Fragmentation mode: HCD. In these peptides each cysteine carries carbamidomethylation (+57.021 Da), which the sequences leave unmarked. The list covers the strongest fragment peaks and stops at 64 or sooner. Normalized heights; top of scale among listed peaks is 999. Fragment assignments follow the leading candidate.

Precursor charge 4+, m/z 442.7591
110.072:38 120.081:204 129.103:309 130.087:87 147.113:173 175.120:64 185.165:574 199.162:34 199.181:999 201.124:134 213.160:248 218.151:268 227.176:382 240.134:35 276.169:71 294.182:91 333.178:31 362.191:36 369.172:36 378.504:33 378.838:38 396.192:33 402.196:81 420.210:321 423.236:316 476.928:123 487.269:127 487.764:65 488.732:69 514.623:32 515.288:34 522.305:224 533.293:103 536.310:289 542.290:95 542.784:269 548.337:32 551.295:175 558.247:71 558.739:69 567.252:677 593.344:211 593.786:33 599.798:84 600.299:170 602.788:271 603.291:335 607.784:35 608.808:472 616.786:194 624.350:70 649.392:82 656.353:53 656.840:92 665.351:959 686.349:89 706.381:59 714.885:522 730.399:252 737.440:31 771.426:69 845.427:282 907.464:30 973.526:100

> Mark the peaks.
175.120 y1 | 276.169 y2 | 423.236 y3 | 522.305 y4 | 593.344 y5 | 730.399 y6 | 845.427 y7 | 973.526 y8 | 487.269 y8++ | 551.295 y9++ | 608.808 y10++ | 665.351 y11++ | 714.885 y12++ | 476.928 y12+++ | 771.426 y13++ | 514.623 y13+++ | 227.176 b2 | 542.290 y9-H2O++ | 542.784 y9-NH3++ | 599.798 y10-H2O++ | 600.299 y10-NH3++ | 656.353 y11-H2O++ | 656.840 y11-NH3++ | 706.381 y12-NH3++ | 199.181 a2 | 185.165 int IV-CO | 213.160 int IV | 110.072 H immonium | 120.081 F immonium

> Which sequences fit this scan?
- IIIVLDQKDHAVFTR - 99%

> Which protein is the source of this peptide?
DnaJ homolog subfamily A member 1 (DNAJA1, P31689), residues 239 to 253.

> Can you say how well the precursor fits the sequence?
+1.7 ppm, based on a calculated m/z of 442.7584.

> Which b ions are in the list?
b2.